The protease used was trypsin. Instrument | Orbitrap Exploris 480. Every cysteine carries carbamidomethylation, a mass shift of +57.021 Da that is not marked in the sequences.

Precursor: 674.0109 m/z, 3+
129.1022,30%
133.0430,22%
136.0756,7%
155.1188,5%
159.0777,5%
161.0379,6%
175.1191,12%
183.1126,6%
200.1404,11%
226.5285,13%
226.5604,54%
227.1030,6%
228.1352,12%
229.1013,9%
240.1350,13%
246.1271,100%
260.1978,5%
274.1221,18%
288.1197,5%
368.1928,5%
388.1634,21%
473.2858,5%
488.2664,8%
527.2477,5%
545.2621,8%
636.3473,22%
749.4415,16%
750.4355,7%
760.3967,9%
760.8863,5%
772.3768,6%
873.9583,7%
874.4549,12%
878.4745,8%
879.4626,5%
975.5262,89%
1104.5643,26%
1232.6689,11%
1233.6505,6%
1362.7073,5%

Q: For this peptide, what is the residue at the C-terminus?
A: Arginine, written R.

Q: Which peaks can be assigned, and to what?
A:
* 175.1191 = y1 +R
* 473.2858 = y4 +NAI
* 636.3473 = y5 +Y
* 749.4415 = y6 +I
* 878.4745 = y7 +E
* 975.5262 = y8 +P
* 488.2664 = y8^2+
* 1104.5643 = y9 +E
* 1232.6689 = y10 +K
* 760.3967 = y13^2+ +SAE
* 873.9583 = y15^2+ +NL
* 274.1221 = b2 +CI
* 388.1634 = b3 +N
* 133.0430 = a1
* 246.1271 = a2
* 159.0777 = internal SA
* 200.1404 = internal IN-CO
* 227.1030 = internal EP
* 228.1352 = internal IN
* 288.1197 = internal SAE
* 136.0756 = Imm-Y
* 874.4549 = y15^2+ M+1

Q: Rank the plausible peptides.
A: CINLSAEKEPEIYNAIR
ID confidence: 0.99